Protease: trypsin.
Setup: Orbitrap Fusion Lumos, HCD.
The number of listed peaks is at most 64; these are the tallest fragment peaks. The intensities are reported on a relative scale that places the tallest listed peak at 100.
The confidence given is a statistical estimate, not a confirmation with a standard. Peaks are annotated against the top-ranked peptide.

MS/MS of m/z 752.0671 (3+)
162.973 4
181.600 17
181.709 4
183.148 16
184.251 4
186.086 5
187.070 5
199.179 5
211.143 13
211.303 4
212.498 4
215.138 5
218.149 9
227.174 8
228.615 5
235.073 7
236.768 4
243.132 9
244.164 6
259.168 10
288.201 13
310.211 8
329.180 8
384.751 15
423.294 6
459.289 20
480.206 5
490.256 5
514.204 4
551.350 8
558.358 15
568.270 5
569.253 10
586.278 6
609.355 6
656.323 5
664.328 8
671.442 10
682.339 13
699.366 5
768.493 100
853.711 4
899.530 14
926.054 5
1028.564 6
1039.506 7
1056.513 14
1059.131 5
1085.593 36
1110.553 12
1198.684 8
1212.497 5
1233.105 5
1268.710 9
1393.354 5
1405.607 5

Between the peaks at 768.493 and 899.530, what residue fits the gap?
With a residue mass of 131.040, methionine (M) matches the gap of 131.037.

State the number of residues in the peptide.
21 residues in total.

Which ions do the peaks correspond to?
218.149	y2
459.289	y4
558.358	y5
671.442	y6
768.493	y7
384.751	y7^2+
899.530	y8
1028.564	y9
1085.593	y10
1198.684	y11
186.086	b2
586.278	b6
699.366	b7
1056.513	b10
329.180	y3-NH3
568.270	b6-H2O
569.253	b6-NH3
682.339	b7-NH3
183.148	int PL-CO
187.070	int EG
199.179	int LL-CO
211.143	int PL
215.138	int TL
227.174	int LL
243.132	int EI
310.211	int PLV
423.294	int PLVL
551.350	int PLVLQ

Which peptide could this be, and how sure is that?
1) ANEGTLLLDEIGEMPLVLQAK [0.99]